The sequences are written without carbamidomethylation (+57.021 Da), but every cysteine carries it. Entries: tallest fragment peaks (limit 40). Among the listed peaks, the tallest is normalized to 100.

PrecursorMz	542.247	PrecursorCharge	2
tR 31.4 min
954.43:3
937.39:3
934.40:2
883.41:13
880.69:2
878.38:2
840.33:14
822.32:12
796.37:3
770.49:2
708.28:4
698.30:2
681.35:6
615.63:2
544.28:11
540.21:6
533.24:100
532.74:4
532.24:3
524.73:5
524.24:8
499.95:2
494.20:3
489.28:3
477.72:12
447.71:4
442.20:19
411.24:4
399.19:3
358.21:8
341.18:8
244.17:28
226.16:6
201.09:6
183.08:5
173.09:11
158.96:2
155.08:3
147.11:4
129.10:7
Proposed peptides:
#1 EASDHWNPK	99%
Protein match: Pre-mRNA-splicing factor cwf11 (cwf11, O94508) | Protein's organism: Schizosaccharomyces pombe | Residues the ladder does not order: none
Annotated peaks: 147.11: y1, 244.17: y2, 358.21: y3, 544.28: y4, 681.35: y5, 341.18: y5^2, 796.37: y6, 883.41: y7, 442.20: y7^2, 954.43: y8, 477.72: y8^2, 201.09: b2, 540.21: b5, 840.33: b7, 937.39: b8, 129.10: y1-H2O, 226.16: y2-H2O, 183.08: b2-H2O, 708.28: b6-H2O, 822.32: b7-H2O, 173.09: a2, 533.24: precursor-H2O^2

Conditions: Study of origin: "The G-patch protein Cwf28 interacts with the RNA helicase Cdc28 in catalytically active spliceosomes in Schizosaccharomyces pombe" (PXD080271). The sample comes from Schizosaccharomyces pombe. The study asks which proteins associate with the essential fission yeast G-patch protein Cwf28, to place it within the spliceosome. Native Cwf28-containing complexes were isolated by tandem affinity purification from a TAP-tagged strain and identified by LC-MS/MS. Two biological replicates were each measured in technical duplicate, with no control pulldown. Sample conditions: strain: h- cwf28-TAP::KanMX4; genotype: Cwf28 C-terminally TAP-tagged; material: tandem affinity purification eluate from cells; treatment: bait: Cwf28-TAP; medium: YE + 5S, 32 °C; extract: tandem affinity purification, tryptic digest. The enzyme used for digestion was trypsin. The instrument in this experiment was LTQ Orbitrap Elite; ions were fragmented by HCD.